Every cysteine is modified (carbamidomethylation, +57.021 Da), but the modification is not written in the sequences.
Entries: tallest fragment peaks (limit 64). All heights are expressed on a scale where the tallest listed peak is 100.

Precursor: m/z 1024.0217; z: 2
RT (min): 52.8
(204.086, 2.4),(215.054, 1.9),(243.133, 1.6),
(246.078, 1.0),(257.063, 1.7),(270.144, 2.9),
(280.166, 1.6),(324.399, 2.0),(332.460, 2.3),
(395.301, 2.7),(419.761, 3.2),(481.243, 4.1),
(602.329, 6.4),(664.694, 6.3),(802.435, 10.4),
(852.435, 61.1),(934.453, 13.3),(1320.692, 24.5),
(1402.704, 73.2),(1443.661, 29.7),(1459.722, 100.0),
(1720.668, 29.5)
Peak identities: 243.133 (b2) | 602.329 (y6) | 802.435 (y8) | 852.435 (y17^2) | 1402.704 (y14) | 1459.722 (y15)
Leading candidate: IETPFGPTSSEVTVGELAGR [high, 90%]
Formula: C89H143N23O32
Monoisotopic mass: 2046.0269 Da
Precursor error: +0.9 ppm
Share of listed intensity explained: 66%
Measured neutral mass: 2046.029 Da
Residues whose order the peaks leave open: I1-E2, P4-F5, P7-V12, T13-V14, G15-R20

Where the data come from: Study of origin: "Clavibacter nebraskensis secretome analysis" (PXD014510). Sample: Clavibacter nebraskensis NCPPB 2581. Proteolytic enzyme: trypsin. Acquired on Q Exactive.